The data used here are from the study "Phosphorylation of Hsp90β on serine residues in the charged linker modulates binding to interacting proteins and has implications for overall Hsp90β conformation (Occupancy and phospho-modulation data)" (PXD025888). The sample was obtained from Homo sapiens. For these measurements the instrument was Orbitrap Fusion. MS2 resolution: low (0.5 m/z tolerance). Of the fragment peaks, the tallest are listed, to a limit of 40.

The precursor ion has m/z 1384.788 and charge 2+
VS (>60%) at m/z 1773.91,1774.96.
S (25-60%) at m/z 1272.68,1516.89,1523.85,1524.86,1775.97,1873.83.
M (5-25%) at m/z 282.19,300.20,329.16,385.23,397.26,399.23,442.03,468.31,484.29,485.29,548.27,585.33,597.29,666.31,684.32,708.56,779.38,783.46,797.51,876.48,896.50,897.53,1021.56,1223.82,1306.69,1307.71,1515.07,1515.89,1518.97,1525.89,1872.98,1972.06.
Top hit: not identified
Precursor neutral mass: 2767.561 Da